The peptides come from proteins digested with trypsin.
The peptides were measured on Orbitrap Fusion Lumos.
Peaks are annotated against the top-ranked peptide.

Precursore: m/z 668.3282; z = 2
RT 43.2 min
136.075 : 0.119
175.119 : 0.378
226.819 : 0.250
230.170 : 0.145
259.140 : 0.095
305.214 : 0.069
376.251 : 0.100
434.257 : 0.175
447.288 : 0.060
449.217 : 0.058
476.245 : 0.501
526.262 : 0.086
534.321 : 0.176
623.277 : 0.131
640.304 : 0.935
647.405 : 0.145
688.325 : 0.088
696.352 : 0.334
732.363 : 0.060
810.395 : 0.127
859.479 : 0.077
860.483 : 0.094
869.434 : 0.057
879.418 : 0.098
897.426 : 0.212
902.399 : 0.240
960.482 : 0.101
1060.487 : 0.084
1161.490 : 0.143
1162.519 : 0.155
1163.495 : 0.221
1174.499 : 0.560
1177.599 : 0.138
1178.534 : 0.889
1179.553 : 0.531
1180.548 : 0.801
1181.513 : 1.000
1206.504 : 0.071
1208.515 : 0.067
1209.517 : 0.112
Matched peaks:
- y1 +R, 175.119
- y4 +SYT, 526.262
- y5 +N, 640.304
- y7 +FD, 902.399
- b1 +(+304.21)-E, 434.257
- b3 +FD, 696.352
- b4 +N, 810.395
- b5 +S, 897.426
- b6 +Y, 1060.487
- y2-NH3, 259.140
- y5-NH3, 623.277
- b5-H2O, 879.418
- a5, 869.434
- Imm-Y, 136.075
- intact tag, 305.214
What it could be: {"(+304.21)-EFDNSYTR": "firm"}
Molecular formula: C52[13C]7H87N13[15N]2O20; Error: -0.7 ppm; Matched intensity: 32%; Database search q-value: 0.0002; Measured neutral mass: 1334.642 Da; Stretches of unproven order: F2-D3
Apparently also in the isolation window: (+304.21)-AASIPDATER/2 at m/z 667.86, with b2 447.288, y4 476.245, b3 534.321, b4 647.405, y6 688.325, b6 859.479